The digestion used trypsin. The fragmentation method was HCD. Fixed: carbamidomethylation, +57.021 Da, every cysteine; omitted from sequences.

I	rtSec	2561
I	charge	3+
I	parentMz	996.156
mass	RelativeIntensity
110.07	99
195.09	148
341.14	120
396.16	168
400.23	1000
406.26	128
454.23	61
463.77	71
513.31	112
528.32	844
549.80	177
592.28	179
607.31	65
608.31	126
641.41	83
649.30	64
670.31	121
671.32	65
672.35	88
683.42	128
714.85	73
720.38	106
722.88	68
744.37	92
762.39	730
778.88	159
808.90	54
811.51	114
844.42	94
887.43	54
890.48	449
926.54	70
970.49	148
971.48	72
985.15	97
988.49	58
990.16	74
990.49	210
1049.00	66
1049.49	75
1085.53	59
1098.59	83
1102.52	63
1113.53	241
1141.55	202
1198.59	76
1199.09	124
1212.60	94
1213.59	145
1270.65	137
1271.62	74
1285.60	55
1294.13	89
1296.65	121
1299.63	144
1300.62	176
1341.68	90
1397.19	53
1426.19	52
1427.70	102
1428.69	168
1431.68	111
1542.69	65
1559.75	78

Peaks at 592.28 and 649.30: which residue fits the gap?
A gap of 57.02 fits glycine (G), residue mass 57.02.

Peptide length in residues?
Length: 30 residues.

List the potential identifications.
1) HGSNPVGLPENLTNGASAGN(deam)GDDGLIPQRK (confident)

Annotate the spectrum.
110.07 → imm(H)
195.09 → b2+
341.14 → internal-PEN
396.16 → b4+
406.26 → y7++
454.23 → internal-LPEN
463.77 → y8++
528.32 → y4+
549.80 → y10++
592.28 → b6+
607.31 → y11++
608.31 → b12++
641.41 → y5+
649.30 → b7+
714.85 → y14++
744.37 → b15++
762.39 → b8+
778.88 → y16++
811.51 → y7+
887.43 → b19++
926.54 → y8+
988.49 → b10+
990.16 → precursor-H2O+++
990.49 → precursor-NH3+++
1098.59 → y10+
1102.52 → b11+
1198.59 → b12-NH3+
1270.65 → y12+
1299.63 → b13-NH3+
1300.62 → b13-NH3+ M+1
1341.68 → y13+
1428.69 → y14+